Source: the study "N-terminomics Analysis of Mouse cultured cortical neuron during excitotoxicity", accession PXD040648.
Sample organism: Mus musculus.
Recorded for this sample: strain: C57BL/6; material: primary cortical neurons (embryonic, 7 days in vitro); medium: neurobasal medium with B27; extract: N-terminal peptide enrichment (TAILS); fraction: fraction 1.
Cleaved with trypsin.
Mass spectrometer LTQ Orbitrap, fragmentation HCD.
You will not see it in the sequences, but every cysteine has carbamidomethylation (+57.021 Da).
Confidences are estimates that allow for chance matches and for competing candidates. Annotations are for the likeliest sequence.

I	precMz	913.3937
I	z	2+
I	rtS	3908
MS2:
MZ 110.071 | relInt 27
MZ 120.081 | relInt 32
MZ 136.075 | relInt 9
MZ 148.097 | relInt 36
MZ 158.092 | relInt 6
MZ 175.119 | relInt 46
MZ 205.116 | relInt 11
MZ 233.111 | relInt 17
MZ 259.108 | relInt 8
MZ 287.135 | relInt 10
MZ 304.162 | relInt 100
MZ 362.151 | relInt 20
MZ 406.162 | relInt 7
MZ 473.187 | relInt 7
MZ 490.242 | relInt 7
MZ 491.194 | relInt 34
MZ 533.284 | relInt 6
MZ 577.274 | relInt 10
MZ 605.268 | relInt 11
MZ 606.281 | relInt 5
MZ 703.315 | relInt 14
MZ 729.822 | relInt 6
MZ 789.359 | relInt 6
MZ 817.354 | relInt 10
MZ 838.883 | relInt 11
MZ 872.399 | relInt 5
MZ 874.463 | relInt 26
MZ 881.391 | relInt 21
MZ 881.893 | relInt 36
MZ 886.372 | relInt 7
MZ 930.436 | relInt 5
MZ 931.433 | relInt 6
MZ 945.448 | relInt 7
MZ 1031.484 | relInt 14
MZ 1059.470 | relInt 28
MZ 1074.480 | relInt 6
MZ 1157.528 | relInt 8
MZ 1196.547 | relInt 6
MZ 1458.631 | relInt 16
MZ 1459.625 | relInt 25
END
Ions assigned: 175.119: y_1 +R, 304.162: y_2 +E, 703.315: y_5 +HFD, 945.448: y_7 +LE, 1074.480: y_8 +E, 490.242: b_4, 605.268: b_5 +D, 158.092: y_1-NH3, 287.135: y_2-NH3, 1157.528: y_9-CH4SO, 259.108: b_2-H2O, 817.354: b_7-CH4SO, 930.436: b_8-CH4SO, 1059.470: b_9-CH4SO, 1458.631: b_12-CH4SO, 577.274: a_5, 881.391: parent-CH4SO++, 110.071: H immonium, 120.081: F immonium, 881.893: parent-CH4SO++ isotope, 1459.625: b_12-CH4SO isotope
Possible sequences: {"(+42.01)-SFGRDM(+15.99)ELEHFDER": "very high"}
Modifications: acetylation on the N-terminus and oxidation on M6; Theoretical neutral mass: 1824.7737 Da; Precursor mass error: -0.5 ppm; Source protein: Serine/threonine-protein kinase DCLK1 (Dclk1, Q9JLM8); Protein's organism: Mus musculus; Neutral mass: 1824.773 Da; Stretches of unproven order: S1-R4, L8-E9, H10-D12